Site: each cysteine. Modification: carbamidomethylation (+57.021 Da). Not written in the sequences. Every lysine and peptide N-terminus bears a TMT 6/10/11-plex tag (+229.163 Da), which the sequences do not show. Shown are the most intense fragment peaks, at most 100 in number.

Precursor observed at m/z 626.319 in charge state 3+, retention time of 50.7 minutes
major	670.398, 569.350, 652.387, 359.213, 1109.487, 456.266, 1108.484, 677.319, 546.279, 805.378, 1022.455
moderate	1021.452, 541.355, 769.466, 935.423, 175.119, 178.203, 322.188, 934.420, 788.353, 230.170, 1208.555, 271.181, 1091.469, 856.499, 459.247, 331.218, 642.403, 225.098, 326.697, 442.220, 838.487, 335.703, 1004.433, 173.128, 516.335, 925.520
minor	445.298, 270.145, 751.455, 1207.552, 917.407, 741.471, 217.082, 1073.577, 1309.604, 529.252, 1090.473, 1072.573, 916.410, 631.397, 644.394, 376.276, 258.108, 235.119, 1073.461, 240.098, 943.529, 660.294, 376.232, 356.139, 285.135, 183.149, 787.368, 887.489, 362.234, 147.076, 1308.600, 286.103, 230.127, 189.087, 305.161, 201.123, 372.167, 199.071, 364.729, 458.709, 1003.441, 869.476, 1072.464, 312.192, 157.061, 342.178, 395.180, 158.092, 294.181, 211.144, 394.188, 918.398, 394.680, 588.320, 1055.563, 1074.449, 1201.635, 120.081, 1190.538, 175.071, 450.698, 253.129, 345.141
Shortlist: {"EPITVSSEQMSHFR": "firm"}
PTMs: only the fixed ones; Intensity explained: 79%; Backbone bonds with an ion: 13 of 13; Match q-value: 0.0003; Taxon: Mus musculus; Measured neutral mass: 1875.935 Da; Order taken from the database: none
Annotated peaks: 175.119 y1; 322.188 y2; 459.247 y3; 230.127 y3++; 546.279 y4; 677.319 y5; 805.378 y6; 934.420 y7; 1021.452 y8; 1108.484 y9; 1207.552 y10; 1308.600 y11; 359.213 b1; 456.266 b2; 569.350 b3; 670.398 b4; 769.466 b5; 856.499 b6; 943.529 b7; 1072.573 b8; 158.092 y1-NH3; 305.161 y2-NH3; 442.220 y3-NH3; 529.252 y4-NH3; 660.294 y5-NH3; 787.368 y6-H2O; 788.353 y6-NH3; 394.188 y6-H2O++; 394.680 y6-NH3++; 916.410 y7-H2O; 458.709 y7-H2O++; 1003.441 y8-H2O; 1004.433 y8-NH3; 1090.473 y9-H2O; 652.387 b4-H2O; 751.455 b5-H2O; 838.487 b6-H2O; 925.520 b7-H2O; 331.218 a1; 541.355 a3; 642.403 a4; 741.471 a5; 147.076 int SS-CO; 157.061 int SS-H2O; 173.128 int TV-CO; 175.071 int SS; 183.149 int PI-CO; 189.087 int SE-CO; 199.071 int SE-H2O; 201.123 int TV; 211.144 int PI; 217.082 int SE; 225.098 int SH; 240.098 int EQ-H2O; 258.108 int EQ; 285.135 int HF; 294.181 int PIT-H2O; 312.192 int PIT; 345.141 int SEQ; 356.139 int MSH; 372.167 int SHF; 120.081 F immonium; 230.170 intact tag; 935.423 y7 isotope; 1022.455 y8 isotope; 1073.577 b8 isotope

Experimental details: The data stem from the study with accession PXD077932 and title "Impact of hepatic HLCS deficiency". Species: Mus musculus. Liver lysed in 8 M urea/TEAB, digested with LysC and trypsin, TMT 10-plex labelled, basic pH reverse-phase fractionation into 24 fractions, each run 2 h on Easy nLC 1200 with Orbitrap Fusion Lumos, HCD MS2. Sample details: run type: fraction series; material: liver; genotype: Hlcs floxed; time: 24 h fasted; tmt mix: eGFP-injected control and iCre-injected Hlcs liver knockout; fraction: 16. Proteolytic enzyme: trypsin. Which instrument and fragmentation? Orbitrap Fusion Lumos and HCD.